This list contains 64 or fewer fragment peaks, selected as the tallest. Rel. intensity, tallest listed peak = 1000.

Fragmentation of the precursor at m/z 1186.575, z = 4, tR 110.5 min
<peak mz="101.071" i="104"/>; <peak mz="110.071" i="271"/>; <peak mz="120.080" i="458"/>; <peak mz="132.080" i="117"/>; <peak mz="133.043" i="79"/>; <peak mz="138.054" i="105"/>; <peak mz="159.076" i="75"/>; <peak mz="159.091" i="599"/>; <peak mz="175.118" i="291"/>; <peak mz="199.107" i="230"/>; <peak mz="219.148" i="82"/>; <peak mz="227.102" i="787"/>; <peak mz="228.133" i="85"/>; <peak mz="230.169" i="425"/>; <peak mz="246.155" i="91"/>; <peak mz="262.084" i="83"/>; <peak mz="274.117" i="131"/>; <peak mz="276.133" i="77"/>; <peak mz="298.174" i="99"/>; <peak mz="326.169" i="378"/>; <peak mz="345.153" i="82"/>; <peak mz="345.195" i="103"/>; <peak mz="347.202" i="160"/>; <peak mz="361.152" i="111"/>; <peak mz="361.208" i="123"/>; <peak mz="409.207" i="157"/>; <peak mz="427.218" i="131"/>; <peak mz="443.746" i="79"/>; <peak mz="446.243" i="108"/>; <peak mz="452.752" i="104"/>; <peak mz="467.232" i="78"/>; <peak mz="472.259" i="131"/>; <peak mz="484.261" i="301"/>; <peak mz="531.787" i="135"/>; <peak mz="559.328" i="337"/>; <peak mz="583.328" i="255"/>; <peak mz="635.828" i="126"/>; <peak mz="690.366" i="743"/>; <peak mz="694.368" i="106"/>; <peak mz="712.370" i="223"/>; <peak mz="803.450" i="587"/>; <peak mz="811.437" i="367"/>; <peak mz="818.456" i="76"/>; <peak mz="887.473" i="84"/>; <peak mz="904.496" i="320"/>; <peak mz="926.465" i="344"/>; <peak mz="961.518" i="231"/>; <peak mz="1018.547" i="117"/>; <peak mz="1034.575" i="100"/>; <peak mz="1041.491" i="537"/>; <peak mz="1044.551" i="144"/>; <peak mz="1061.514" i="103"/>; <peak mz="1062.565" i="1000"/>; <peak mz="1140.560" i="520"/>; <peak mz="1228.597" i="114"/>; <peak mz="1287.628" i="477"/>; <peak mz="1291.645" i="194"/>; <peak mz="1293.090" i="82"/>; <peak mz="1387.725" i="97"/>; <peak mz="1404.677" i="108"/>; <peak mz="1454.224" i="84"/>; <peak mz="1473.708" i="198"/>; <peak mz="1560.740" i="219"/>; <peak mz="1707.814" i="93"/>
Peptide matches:
* (tmt)-DTLMITGTPEVTC(cam)VVVNVGHDNPEVQ(deam)FSWFVDDVEVHTAR - low, 40%
* (tmt)-DTLMITGTPEVTC(cam)VVVNVGHDNPEVQFSWFVDDVEVHTAR picked at isotope +1 - very low, 25%
* (tmt)-DTLMITGTPEVTC(cam)VVVNVGHDN(deam)PEVQFSWFVDDVEVHTAR - very low, 15%
* (tmt)-DTLMITGTPEVTC(cam)VVVN(deam)VGHDNPEVQFSWFVDDVEVHTAR - very low, 15%
Precursor neutral mass: 4742.271 Da
Explained peaks (top candidate): 1062.565 -> b8, 227.102 -> internal PE, 690.366 -> b4, 159.091 -> Imm-W, 803.450 -> b5, 1041.491 -> y9, 1140.560 -> y10, 1287.628 -> y11, 120.080 -> Imm-F, 230.169 -> cleaved tag, 326.169 -> internal PEV, 811.437 -> y7, 926.465 -> y8, 559.328 -> b3, 904.496 -> b6, 484.261 -> y4, 175.118 -> y1, 110.071 -> Imm-H, 583.328 -> y5, 961.518 -> b7, 199.107 -> internal TP, 712.370 -> y6, 1560.740 -> y13, 1473.708 -> y12, 1291.645 -> b22²⁺, 347.202 -> y3, 1044.551 -> b8-H2O, 427.218 -> internal TPEV, 274.117 -> internal SW, 361.152 -> internal VTC(cam), 1404.677 -> b24²⁺, 446.243 -> b2, 345.195 -> b1, 1034.575 -> a8, 1387.725 -> b11, 1707.814 -> y14, 246.155 -> y2, 1454.224 -> b25²⁺, 262.084 -> internal TC(cam), 1293.090 -> y22²⁺, 133.043 -> Imm-C(cam), 467.232 -> y4-NH3, 159.076 -> internal TG

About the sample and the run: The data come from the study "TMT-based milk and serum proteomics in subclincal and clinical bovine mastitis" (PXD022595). This one is from Bos taurus. Naturally occurring bovine mastitis was studied by quantifying milk and serum proteome changes in healthy cows, cows with subclinical mastitis and cows with clinical mastitis. Samples from individual cows were TMT sixplex labelled together with a pooled internal standard and analysed by shotgun LC-MS/MS; these runs are the serum sets. The sample: material: serum. enzyme=trypsin. The mass spectrometer used for acquisition was Q Exactive.